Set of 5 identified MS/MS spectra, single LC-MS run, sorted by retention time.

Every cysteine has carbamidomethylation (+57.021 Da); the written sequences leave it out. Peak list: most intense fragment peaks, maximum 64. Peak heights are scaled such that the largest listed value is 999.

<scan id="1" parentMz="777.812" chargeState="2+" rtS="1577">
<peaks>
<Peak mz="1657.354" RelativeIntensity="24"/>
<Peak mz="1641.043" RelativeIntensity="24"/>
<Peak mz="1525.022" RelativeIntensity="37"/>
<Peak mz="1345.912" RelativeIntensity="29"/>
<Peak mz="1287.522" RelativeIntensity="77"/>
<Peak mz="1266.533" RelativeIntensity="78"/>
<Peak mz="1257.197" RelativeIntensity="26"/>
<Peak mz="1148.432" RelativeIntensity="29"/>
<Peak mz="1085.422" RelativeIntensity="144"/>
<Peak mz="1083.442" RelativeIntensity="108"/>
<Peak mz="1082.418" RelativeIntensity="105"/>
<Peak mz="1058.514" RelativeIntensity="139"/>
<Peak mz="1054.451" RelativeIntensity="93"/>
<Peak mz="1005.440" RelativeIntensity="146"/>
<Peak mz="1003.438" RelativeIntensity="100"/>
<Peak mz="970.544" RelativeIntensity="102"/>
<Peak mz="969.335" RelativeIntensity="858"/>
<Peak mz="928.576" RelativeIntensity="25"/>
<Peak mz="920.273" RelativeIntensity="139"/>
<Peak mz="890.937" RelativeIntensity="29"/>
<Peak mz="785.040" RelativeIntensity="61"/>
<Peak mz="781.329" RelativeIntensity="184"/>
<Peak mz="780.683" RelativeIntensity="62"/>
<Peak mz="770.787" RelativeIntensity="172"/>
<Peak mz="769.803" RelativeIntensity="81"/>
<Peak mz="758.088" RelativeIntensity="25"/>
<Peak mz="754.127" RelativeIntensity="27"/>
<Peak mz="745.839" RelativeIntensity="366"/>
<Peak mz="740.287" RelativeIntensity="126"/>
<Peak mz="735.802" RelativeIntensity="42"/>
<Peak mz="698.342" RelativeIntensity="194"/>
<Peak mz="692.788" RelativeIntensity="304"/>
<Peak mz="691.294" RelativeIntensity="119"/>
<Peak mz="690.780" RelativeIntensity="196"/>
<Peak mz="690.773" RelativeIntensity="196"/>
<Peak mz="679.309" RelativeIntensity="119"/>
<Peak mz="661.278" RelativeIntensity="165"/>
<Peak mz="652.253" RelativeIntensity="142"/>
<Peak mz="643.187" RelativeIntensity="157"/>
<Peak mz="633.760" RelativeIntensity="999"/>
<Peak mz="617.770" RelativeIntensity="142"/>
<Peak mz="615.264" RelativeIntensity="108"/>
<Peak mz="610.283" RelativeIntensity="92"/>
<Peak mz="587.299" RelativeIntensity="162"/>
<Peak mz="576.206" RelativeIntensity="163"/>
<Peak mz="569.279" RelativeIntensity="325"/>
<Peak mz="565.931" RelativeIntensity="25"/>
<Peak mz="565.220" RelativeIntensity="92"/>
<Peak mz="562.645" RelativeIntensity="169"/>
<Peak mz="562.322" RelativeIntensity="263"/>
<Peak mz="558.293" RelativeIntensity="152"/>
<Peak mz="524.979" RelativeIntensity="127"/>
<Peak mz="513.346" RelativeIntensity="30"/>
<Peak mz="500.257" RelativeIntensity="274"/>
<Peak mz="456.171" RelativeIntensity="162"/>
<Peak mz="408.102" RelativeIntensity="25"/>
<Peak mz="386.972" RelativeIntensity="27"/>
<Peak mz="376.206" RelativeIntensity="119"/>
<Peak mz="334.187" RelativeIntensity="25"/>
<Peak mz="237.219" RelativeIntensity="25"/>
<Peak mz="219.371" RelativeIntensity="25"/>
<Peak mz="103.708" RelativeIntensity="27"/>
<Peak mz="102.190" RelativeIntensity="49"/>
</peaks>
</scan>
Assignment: SSNPSISDDSY[+79.9663]FR
Assignment confidence: confident
Elemental formula: C62H92N17O28P
Bonds covered: 6 of 12
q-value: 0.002
Protein match: SURP and G-patch domain-containing protein 2 (SUGP2, Q8IX01)
Protein's organism: Homo sapiens
Order not fixed by the main ion series: P4-S5, S7-D9, Y11-R13
Fragment assignments: 565.220 is y3, 652.253 is y4, 969.335 is y7, 1082.418 is y8, 633.760 is y10++, 690.780 is y11++, 456.171 is b5-NH3, 615.264 is internal-PSISDD

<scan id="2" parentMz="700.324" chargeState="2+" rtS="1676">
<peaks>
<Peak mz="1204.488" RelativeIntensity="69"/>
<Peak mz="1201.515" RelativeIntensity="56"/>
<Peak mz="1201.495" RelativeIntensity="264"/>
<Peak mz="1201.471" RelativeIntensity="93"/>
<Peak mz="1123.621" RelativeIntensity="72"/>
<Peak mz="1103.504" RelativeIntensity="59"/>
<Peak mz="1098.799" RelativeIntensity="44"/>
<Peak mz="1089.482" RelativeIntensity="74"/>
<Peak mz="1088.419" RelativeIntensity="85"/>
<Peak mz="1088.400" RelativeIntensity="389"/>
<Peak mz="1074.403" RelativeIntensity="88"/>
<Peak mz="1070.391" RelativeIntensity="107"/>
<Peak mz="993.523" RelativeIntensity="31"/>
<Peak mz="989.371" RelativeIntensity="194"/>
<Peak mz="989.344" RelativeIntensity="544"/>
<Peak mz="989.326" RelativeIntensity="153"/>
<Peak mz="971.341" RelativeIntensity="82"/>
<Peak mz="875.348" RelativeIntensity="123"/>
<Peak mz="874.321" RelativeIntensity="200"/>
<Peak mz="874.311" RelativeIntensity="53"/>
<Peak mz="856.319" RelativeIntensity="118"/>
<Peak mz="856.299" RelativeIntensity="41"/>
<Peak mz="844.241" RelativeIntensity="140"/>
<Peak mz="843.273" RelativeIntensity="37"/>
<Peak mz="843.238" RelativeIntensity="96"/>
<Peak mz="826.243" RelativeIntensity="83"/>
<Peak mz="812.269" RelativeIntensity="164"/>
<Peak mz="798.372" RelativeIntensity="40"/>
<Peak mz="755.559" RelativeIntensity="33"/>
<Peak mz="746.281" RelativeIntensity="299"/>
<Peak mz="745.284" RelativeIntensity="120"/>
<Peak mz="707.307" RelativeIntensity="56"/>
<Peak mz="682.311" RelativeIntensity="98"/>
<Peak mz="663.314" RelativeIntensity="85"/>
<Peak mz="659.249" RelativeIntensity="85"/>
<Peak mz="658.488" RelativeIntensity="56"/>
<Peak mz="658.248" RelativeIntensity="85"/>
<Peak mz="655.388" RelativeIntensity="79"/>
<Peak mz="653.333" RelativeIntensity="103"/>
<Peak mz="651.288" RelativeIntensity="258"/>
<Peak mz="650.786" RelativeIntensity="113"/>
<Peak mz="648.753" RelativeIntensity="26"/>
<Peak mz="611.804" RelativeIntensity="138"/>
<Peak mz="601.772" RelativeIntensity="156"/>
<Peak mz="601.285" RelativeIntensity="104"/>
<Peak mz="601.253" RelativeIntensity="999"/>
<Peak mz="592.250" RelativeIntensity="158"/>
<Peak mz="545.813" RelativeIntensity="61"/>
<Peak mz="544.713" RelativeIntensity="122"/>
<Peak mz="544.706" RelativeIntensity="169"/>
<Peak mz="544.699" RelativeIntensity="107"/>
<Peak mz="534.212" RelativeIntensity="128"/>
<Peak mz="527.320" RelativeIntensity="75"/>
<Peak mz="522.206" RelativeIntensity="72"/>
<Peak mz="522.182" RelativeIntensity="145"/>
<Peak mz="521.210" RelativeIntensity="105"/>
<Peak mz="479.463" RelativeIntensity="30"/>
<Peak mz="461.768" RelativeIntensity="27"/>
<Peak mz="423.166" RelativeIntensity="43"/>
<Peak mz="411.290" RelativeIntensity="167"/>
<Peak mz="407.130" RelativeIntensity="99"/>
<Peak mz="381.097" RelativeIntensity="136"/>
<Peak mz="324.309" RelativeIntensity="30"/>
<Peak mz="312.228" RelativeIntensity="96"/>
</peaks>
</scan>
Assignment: VVIVDESHY[+79.9663]MK
Assignment confidence: confident
Elemental formula: C59H95N14O21PS
Bonds covered: 7 of 10
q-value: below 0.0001
Protein match: DNA annealing helicase and endonuclease ZRANB3 (ZRANB3, Q5FWF4)
Protein's organism: Homo sapiens
Order not fixed by the main ion series: H8-K11
Fragment assignments: 658.248 is y4, 745.284 is y5, 874.321 is y6, 989.344 is y7, 1088.419 is y8, 544.713 is y8++, 1201.495 is y9, 601.253 is y9++, 650.786 is y10++, 312.228 is b3, 411.290 is b4, 856.299 is y6-H2O, 971.341 is y7-H2O, 1070.391 is y8-H2O, 592.250 is y9-H2O++

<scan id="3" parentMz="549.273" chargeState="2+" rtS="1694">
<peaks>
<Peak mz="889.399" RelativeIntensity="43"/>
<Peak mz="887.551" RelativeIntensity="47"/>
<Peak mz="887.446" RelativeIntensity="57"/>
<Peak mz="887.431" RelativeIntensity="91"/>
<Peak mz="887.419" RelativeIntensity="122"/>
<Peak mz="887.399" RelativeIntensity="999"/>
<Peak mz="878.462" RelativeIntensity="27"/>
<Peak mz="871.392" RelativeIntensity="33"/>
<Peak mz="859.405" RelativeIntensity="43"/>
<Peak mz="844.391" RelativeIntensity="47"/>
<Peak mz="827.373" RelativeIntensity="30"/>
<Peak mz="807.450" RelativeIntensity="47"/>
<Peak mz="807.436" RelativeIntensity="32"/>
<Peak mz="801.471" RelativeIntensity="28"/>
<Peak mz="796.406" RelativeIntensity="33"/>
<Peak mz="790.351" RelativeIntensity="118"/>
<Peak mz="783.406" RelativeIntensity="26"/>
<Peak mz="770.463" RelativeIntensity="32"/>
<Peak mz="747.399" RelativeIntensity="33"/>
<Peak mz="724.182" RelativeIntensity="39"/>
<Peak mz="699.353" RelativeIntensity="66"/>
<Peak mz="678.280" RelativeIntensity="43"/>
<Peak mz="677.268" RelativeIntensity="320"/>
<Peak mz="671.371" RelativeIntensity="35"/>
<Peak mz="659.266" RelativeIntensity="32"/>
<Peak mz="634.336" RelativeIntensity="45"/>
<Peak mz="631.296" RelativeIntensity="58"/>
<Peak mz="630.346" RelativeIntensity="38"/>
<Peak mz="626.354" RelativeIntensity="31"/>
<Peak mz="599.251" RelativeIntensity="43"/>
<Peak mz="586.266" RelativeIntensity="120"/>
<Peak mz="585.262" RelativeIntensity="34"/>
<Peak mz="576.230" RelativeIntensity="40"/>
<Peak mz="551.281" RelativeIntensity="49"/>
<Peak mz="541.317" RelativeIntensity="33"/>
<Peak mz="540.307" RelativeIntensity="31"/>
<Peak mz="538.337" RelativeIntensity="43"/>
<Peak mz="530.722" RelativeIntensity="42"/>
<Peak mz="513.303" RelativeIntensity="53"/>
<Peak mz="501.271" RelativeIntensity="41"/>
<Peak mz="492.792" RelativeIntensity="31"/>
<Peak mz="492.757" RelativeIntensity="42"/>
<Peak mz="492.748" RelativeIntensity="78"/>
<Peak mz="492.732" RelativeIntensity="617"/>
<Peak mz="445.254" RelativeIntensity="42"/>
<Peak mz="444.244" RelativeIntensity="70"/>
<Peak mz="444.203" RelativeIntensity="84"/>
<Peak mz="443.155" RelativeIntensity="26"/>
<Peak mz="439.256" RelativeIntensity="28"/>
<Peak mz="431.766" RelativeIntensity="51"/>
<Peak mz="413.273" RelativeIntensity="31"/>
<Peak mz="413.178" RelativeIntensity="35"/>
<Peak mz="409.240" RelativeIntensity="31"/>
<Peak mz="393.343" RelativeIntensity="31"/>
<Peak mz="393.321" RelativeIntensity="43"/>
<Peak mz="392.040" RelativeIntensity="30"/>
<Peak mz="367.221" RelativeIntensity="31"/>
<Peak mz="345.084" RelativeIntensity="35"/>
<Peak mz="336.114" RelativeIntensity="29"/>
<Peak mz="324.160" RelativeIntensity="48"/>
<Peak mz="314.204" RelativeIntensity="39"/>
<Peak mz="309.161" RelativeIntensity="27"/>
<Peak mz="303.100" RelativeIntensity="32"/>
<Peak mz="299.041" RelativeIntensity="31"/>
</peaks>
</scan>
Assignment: LPPITY[+79.9663]TGR
Assignment confidence: confident
Elemental formula: C47H77N12O16P
Bonds covered: 4 of 8
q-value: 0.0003
Protein match: Early growth response protein 1 (EGR1, P18146)
Protein's organism: Homo sapiens
Order not fixed by the main ion series: T5-R9
Fragment assignments: 677.268 is y5, 790.351 is y6, 887.399 is y7, 444.203 is y7++, 492.732 is y8++, 659.266 is y5-H2O, 345.084 is internal-TY[+79.9663]

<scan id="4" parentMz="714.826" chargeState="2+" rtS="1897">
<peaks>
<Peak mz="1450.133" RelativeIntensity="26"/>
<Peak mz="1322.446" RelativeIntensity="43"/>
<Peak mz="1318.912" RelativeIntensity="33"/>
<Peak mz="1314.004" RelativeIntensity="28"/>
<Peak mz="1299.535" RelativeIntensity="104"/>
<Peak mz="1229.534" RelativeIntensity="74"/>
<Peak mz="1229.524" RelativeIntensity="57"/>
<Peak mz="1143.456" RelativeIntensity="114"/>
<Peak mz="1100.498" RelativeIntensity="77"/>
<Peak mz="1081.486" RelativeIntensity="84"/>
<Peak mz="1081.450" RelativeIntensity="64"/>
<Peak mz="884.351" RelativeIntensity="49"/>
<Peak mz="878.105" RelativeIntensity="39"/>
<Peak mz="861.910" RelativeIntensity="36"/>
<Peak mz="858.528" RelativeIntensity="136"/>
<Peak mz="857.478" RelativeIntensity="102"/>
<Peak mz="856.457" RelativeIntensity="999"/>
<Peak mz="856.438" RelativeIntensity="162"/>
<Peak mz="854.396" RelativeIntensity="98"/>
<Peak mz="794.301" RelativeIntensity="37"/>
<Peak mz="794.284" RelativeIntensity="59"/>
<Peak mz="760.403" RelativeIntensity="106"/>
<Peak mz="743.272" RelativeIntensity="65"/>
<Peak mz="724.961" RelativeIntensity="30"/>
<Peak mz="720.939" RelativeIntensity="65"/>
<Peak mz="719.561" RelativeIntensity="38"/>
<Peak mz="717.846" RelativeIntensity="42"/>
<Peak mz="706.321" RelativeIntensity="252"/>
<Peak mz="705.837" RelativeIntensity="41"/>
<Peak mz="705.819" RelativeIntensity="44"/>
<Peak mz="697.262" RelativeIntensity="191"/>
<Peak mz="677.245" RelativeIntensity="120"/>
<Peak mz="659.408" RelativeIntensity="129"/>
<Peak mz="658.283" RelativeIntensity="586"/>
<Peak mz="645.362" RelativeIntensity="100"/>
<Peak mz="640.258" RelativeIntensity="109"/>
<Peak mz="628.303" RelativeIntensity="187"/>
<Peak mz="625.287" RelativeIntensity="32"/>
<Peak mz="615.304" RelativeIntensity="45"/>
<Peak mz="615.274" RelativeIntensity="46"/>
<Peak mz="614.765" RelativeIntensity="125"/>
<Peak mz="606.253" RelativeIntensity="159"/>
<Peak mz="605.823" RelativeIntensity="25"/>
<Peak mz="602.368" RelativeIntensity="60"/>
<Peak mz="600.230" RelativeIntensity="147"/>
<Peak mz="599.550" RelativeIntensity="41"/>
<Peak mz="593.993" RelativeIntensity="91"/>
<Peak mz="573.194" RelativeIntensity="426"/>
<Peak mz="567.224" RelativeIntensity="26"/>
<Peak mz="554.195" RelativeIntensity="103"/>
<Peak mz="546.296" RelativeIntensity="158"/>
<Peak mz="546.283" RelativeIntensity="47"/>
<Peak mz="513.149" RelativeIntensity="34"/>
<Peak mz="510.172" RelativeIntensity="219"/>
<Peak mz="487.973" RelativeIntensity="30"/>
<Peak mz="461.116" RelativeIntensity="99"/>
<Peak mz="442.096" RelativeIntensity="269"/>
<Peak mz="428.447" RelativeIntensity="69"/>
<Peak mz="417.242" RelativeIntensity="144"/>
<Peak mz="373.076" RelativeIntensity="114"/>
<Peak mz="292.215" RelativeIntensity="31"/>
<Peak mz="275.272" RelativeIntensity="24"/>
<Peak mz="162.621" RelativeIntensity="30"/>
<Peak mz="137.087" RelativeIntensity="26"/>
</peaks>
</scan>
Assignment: LSEY[+79.9663]PNVEELR
Assignment confidence: probable
Elemental formula: C59H94N15O24P
Bonds covered: 6 of 10
Protein match: Rho guanine nucleotide exchange factor 12 (ARHGEF12, Q9NZN5)
Protein's organism: Homo sapiens
Order not fixed by the main ion series: E3-Y4, P5-N6, E9-R11
Fragment assignments: 417.242 is y3, 546.283 is y4, 645.362 is y5, 856.457 is y7, 614.765 is y9++, 658.283 is y10++, 573.194 is b4, 1081.486 is y8-H2O, 606.253 is y9-NH3++, 705.819 is precursor-H2O++, 706.321 is precursor-NH3++, 373.076 is internal-EY[+79.9663]

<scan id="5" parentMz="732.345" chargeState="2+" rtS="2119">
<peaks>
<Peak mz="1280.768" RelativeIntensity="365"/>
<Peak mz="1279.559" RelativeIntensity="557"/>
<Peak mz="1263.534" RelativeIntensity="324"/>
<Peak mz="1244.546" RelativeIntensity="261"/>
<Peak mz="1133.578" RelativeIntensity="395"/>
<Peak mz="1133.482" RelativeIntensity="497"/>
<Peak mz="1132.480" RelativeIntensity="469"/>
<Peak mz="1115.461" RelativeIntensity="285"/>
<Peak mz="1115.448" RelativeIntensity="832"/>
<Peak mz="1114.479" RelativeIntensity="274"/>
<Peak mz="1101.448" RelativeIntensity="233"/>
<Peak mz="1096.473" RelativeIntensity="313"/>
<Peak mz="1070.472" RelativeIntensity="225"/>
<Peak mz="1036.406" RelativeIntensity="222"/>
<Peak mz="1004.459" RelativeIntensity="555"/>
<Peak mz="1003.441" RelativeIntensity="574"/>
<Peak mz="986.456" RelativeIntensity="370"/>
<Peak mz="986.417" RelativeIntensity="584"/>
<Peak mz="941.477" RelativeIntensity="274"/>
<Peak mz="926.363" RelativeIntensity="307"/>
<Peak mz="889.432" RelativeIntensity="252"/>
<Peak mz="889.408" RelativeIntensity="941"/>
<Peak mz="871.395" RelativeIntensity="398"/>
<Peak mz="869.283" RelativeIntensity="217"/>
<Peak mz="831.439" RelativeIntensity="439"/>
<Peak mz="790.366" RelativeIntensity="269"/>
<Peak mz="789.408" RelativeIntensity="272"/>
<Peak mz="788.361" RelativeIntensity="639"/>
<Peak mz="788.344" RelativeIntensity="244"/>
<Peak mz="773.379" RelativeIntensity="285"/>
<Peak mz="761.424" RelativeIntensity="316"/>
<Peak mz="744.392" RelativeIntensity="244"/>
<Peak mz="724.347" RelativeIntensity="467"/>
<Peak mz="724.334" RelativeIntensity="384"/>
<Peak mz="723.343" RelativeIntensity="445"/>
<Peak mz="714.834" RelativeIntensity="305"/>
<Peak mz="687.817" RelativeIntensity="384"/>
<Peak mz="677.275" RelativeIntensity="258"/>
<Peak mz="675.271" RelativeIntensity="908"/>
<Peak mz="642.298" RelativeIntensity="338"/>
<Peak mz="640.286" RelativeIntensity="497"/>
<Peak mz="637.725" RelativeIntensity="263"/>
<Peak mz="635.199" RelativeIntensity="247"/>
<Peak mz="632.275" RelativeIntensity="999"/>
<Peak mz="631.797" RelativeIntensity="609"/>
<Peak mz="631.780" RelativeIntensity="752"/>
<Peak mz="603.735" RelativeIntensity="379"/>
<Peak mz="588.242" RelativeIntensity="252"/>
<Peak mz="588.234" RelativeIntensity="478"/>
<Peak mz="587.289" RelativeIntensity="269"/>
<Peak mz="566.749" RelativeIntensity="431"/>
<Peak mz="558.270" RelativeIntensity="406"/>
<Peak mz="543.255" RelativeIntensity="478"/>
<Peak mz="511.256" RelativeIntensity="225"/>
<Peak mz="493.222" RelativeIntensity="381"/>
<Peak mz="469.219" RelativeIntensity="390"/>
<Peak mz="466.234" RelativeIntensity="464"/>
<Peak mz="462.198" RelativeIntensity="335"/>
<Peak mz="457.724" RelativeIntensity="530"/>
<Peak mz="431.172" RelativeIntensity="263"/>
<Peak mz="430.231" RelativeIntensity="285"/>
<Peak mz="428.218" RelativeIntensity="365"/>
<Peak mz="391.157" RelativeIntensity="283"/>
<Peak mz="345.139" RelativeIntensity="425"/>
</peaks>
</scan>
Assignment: AIFENTLSTY[+79.9663]PK
Assignment confidence: confident
Elemental formula: C64H99N14O23P
Bonds covered: 7 of 11
Protein match: Protein RRP5 homolog (PDCD11, Q14690)
Protein's organism: Homo sapiens
Order not fixed by the main ion series: A1-I2, T9-K12
Fragment assignments: 588.242 is y4, 675.271 is y5, 788.361 is y6, 889.408 is y7, 1003.441 is y8, 1132.480 is y9, 566.749 is y9++, 1279.559 is y10, 640.286 is y10++, 789.408 is b7, 871.395 is y7-H2O, 986.417 is y8-NH3, 493.222 is y8-H2O++, 1114.479 is y9-H2O, 1115.461 is y9-NH3, 631.780 is y10-NH3++, 687.817 is y11-H2O++, 723.343 is precursor-H2O++, 345.139 is internal-ENT, 1133.482 is y9 iso1

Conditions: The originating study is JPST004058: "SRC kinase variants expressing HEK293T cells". Sampled organism(s): Homo sapiens. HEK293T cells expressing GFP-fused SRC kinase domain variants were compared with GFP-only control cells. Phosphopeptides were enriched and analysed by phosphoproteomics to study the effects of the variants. Conditions of this sample: strain: HEK293T; material: cell lysate; extract: TiO2 phosphopeptide enrichment. Proteins were proteolysed with trypsin.